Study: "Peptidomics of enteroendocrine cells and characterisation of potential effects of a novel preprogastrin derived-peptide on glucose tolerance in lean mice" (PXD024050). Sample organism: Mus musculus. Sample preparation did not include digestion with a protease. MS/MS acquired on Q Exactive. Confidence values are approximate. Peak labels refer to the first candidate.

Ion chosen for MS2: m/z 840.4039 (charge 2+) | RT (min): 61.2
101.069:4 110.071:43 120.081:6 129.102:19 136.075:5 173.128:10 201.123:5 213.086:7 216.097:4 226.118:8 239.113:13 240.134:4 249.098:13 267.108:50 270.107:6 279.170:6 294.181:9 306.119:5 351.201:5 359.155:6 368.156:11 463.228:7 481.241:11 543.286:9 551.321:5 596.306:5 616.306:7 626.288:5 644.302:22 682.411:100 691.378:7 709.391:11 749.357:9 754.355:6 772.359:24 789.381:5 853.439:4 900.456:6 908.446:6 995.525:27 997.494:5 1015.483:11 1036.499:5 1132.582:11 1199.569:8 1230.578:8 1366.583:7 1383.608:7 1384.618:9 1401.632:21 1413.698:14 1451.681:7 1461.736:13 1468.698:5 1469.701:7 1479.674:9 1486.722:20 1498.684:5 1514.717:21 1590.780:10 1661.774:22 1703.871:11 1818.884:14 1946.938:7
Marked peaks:
y2: 279.170
y8: 908.446
y9: 1036.499
y10: 1199.569
y12: 1413.698
b2: 267.108
b3: 368.156
b4: 481.241
b5: 644.302
b6: 772.359
b7: 900.456
b8: 1015.483
b10: 1230.578
b12: 1401.632
b13: 1514.717
b2-H2O: 249.098
b4-H2O: 463.228
b5-H2O: 626.288
b6-H2O: 754.355
b12-NH3: 1384.618
b13-NH3²⁺: 749.357
a2: 239.113
a5: 616.306
a13: 1486.722
internal SQ: 216.097
Imm-Q: 101.069
Imm-H: 110.071
Imm-F: 120.081
Imm-Y: 136.075
Rank 1: HETLYQKDSQGNLF
Estimated confidence: very high
Modifications: none | Formula: C74H110N20O25 | Monoisotopic mass: 1678.7951 Da | Backbone bonds with an ion: 10 of 13 | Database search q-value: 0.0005 | Precursor neutral mass: 1678.793 Da